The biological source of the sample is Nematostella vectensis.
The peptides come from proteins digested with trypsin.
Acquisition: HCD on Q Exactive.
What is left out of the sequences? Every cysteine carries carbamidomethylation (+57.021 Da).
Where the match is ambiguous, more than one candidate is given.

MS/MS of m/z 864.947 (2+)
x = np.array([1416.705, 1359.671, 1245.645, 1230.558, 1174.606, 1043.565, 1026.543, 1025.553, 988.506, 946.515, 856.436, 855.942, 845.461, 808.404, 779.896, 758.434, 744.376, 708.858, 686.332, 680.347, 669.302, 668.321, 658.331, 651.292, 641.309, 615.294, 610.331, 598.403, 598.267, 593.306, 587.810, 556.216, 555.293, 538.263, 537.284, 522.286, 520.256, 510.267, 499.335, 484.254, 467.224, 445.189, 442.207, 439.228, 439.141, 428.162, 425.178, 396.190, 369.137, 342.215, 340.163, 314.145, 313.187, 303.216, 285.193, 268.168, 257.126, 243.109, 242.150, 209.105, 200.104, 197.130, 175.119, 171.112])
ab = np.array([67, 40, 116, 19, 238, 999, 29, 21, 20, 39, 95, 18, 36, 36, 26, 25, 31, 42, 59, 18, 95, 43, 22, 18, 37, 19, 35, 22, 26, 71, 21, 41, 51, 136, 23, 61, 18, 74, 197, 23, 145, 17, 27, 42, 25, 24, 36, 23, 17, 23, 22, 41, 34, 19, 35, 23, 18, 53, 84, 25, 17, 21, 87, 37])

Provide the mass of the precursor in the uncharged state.
Result 1727.879 Da; calc: (m/z − 1.00728) × 2.

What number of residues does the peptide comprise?
17 residues.

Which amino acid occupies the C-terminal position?
Residue: arginine (R).

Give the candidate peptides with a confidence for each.
LGAAGNAMPTSCVPVKR, probability 99%

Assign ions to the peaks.
- y9, 1043.565
- y10, 1174.606
- y4, 499.335
- b6-NH3, 467.224
- b7-NH3, 538.263
- y11, 1245.645
- b8-NH3, 669.302
- p-NH3(2+), 856.436
- y1, 175.119
- b3, 242.150
- y13, 1416.705
- y9(2+), 522.286
- b8, 686.332
- int. AGN, 243.109
- b7, 555.293
- b8-H2O, 668.321
- y13(2+), 708.858
- int. AAGN, 314.145
- y8, 946.515
- b2, 171.112
- y16(2+), 808.404
- y7, 845.461
- a4, 285.193
- b4, 313.187
- y14(2+), 744.376
- y9-NH3, 1026.543
- y15(2+), 779.896
- y6, 758.434
- b7-H2O, 537.284
- b6, 484.254
- a8, 658.331
- y5, 598.403
- y9-H2O, 1025.553
- y10(2+), 587.810
- int. VP, 197.130
- y2, 303.216
- b13, 1230.558
- y12(2+), 680.347
- p-H2O(2+), 855.942
- int. GAAG, 257.126
- int. GAA, 200.104

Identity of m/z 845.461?
The signal at m/z 845.461 is annotated y7: the last 7 residues (SCVPVKR), charge 1+.

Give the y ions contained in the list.
y1, y2, y4, y5, y6, y7, y8, y9, y10, y11, y12, y13, y14, y15 and y16.